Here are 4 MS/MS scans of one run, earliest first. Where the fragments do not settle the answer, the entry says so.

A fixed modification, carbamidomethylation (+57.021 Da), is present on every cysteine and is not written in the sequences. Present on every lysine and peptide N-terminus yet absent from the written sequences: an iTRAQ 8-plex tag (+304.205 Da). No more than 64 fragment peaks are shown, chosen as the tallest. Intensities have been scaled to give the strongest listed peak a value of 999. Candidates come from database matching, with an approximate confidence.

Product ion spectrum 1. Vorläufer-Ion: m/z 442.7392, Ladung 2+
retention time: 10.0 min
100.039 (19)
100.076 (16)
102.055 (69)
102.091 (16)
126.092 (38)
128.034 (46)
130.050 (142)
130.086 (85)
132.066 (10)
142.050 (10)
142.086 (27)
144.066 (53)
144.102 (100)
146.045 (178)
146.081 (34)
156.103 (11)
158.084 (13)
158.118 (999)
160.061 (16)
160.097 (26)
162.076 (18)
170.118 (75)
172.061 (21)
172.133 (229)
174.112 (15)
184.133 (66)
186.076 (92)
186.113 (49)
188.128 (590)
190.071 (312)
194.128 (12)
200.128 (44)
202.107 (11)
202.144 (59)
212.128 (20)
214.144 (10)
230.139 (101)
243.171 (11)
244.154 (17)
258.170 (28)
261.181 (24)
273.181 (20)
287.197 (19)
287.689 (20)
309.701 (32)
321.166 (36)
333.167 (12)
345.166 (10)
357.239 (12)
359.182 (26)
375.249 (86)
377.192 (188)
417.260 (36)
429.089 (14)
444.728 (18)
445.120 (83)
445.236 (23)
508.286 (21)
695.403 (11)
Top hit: unidentified

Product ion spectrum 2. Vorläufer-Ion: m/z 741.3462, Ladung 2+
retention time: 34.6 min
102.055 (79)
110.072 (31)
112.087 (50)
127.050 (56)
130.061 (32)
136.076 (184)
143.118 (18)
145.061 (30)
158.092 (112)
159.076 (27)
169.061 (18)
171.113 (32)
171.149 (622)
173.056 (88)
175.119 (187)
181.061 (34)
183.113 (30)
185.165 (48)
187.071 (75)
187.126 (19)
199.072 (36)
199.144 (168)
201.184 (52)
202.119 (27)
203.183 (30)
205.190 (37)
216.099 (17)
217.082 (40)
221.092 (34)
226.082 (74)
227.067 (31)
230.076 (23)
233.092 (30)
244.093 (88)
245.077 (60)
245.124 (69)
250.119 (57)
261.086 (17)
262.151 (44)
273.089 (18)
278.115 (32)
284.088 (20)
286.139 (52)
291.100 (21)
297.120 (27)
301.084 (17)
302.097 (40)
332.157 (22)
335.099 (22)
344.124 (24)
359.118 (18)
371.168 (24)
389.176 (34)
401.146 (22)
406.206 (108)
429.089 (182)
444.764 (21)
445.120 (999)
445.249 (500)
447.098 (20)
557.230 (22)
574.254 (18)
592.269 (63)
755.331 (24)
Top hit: none found

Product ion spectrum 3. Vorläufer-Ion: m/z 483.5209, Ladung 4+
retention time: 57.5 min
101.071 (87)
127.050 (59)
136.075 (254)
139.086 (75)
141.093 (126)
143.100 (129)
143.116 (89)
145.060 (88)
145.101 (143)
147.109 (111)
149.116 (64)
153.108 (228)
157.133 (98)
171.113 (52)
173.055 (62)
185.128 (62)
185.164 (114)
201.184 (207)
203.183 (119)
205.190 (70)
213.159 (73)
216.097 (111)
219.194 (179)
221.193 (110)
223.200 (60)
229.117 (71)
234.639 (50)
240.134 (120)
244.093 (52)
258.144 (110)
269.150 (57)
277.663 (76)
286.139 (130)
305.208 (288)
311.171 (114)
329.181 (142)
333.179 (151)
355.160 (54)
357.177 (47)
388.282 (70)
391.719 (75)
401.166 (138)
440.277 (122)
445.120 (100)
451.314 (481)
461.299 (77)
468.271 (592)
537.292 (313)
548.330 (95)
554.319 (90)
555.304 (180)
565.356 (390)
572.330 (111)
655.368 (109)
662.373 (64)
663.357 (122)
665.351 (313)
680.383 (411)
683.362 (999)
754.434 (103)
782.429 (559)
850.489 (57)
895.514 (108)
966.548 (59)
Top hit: no peptide assigned

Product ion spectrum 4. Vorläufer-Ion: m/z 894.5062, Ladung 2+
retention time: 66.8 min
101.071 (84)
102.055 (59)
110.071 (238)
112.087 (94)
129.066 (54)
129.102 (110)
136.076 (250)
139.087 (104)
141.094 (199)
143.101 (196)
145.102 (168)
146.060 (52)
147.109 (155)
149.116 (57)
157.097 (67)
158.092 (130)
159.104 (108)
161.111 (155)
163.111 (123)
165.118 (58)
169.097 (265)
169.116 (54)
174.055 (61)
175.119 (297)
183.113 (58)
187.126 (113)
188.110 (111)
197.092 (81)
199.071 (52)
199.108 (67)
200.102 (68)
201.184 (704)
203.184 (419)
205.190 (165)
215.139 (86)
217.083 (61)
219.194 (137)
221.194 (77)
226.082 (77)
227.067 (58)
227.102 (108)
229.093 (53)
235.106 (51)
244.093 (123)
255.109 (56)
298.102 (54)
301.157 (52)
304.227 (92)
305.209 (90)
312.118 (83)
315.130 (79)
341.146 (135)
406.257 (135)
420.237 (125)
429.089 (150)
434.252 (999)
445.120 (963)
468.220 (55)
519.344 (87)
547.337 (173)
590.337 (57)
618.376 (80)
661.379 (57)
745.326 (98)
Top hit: no confident match

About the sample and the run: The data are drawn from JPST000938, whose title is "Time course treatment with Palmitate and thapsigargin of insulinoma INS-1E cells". Source organism: Rattus rattus. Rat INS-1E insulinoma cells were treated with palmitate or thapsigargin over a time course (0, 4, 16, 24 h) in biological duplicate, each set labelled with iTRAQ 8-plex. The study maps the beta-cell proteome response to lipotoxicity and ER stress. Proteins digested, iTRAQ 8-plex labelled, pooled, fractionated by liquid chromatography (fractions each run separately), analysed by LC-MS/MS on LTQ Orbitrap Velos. Experimental condition: material: INS-1E insulinoma cells; strain: INS-1E. Digestion protease: trypsin. Measured on LTQ Orbitrap Velos (HCD).